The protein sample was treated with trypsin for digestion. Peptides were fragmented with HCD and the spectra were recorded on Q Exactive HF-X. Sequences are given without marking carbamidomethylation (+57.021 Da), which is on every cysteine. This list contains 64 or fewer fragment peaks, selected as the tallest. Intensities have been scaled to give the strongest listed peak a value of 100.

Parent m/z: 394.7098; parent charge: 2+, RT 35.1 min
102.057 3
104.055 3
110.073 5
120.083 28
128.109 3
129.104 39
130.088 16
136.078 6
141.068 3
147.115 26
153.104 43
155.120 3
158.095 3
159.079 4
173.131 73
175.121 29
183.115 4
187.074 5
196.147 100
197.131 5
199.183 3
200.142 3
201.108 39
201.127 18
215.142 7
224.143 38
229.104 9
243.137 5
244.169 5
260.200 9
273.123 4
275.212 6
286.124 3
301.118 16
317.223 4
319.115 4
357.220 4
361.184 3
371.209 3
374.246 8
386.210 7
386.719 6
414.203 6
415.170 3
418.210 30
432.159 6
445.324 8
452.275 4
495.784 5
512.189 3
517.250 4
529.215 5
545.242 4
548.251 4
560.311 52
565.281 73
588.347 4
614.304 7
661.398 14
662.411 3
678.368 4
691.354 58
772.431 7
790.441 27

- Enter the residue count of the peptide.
  Its length is 7 residues.

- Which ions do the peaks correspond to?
  147.115 [y1], 260.200 [y2], 374.246 [y3], 560.311 [y5], 691.354 [y6], 229.104 [b2], 286.124 [b3], 415.170 [b4], 529.215 [b5], 129.104 [y1-H2O], 130.088 [y1-NH3], 357.220 [y3-NH3], 512.189 [b5-NH3], 201.108 [a2], 301.118 [int(GEN)], 414.203 [int(GENL)], 432.159 [int(MGEN)], 102.057 [imm(E)], 104.055 [imm(M)]

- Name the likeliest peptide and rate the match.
  1. PMGENLK (very high)

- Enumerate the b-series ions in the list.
  b2, b3, b4 and b5.

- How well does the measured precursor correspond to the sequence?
  A theoretical m/z of 394.7022 puts the error at +19.3 ppm.

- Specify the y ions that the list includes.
  y1, y2, y3, y5 and y6.